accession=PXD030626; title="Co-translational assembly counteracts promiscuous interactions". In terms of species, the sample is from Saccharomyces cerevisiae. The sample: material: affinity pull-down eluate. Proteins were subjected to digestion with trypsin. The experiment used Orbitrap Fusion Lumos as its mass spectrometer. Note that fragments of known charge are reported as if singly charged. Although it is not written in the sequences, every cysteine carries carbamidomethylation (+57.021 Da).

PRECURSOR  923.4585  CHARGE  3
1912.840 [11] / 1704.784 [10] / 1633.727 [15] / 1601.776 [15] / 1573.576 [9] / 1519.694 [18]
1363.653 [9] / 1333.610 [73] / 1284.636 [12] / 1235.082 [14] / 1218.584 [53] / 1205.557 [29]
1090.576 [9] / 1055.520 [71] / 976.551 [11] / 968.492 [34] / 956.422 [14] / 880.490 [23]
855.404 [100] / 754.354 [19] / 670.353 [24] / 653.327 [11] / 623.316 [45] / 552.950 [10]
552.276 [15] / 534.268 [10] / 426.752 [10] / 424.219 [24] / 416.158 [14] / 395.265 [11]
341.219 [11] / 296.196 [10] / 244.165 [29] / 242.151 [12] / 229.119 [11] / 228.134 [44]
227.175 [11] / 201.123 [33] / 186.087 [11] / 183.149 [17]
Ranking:
1. INIQSNPIIAANWDYSLTMAQNYK | very high, 99%
Modifications: none; Molecular formula: C124H190N32O38S; Precursor mass error: -3.7 ppm; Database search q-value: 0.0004; Stretches of unproven order: I1-N2, Q4-N6, P7-I8, I9-A10, N22-K24
Ions assigned:
186.087 int. AN
201.123 int. SL
227.175 int. II
228.134 b2
242.151 int. IQ
341.219 b3
395.265 int. PIIA
416.158 int. NWD
424.219 y3
534.268 y4-18
552.276 y4
623.316 y5
653.327 b6-17
670.353 b6
754.354 y6
855.404 y7
880.490 b8
968.492 y8
976.551 b9-17
1055.520 y9
1218.584 y10
1333.610 y11
1519.694 y12
1633.727 y13
1704.784 y14